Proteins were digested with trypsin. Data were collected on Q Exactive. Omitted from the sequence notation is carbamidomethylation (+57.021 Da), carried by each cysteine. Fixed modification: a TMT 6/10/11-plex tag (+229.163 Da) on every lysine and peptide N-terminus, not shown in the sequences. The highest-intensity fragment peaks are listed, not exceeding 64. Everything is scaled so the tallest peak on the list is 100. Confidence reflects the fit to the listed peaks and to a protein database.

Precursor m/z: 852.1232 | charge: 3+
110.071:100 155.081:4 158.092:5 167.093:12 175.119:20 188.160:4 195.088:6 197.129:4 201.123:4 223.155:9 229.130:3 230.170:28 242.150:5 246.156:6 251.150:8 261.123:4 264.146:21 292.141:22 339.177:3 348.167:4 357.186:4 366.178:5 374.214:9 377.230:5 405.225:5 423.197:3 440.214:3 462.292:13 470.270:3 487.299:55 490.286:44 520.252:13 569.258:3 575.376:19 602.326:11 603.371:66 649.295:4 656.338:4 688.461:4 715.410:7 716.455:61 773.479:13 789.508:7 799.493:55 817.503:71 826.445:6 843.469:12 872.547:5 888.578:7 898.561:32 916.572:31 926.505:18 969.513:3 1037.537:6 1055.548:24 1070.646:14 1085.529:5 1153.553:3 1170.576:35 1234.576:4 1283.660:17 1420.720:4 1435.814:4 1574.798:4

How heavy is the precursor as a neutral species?
That works out to 2553.348 Da: (m/z − 1.00728) × 3.

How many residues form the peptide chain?
20 amino acid residues.

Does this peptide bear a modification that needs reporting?
Yes, specifically oxidation on M13.

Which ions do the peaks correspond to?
[(175.119, "y1+"), (246.156, "y2+"), (374.214, "y3+"), (487.299, "y4+"), (602.326, "y5+"), (715.410, "y6+"), (843.469, "y7+"), (1234.576, "y10+"), (490.286, "b2+"), (603.371, "b3+"), (716.455, "b4+"), (817.503, "b5+"), (916.572, "b6+"), (1070.646, "b8+"), (1435.814, "b11+"), (158.092, "y1-NH3+"), (229.130, "y2-NH3+"), (357.186, "y3-NH3+"), (470.270, "y4-NH3+"), (826.445, "y7-NH3+"), (926.505, "y8-CH4SO+"), (1055.548, "y9-CH4SO+"), (1170.576, "y10-CH4SO+"), (1283.660, "y11-CH4SO+"), (1420.720, "y12-CH4SO+"), (1574.798, "y14-CH4SO+"), (799.493, "b5-H2O+"), (898.561, "b6-H2O+"), (462.292, "a2+"), (575.376, "a3+"), (688.461, "a4+"), (789.508, "a5+"), (888.578, "a6+"), (155.081, "PG internal"), (167.093, "GH-CO internal"), (195.088, "GH internal"), (197.129, "VP internal"), (201.123, "TV internal"), (223.155, "HL-CO internal"), (242.150, "QL internal"), (251.150, "HL internal"), (292.141, "PGH internal"), (366.178, "HLD internal"), (405.225, "PGHL internal"), (423.197, "GHLD internal"), (520.252, "PGHLD internal"), (649.295, "PGHLDE internal"), (110.071, "imm H"), (230.170, "cleaved tag")]

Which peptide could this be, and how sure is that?
PYILTVPGHLDEM[+15.9949]QLDIQAR
Posterior probability: 99%
Also possible: none in contention

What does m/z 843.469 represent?
Peak m/z 843.469 -> y7+: the last 7 residues (QLDIQAR), charge 1+.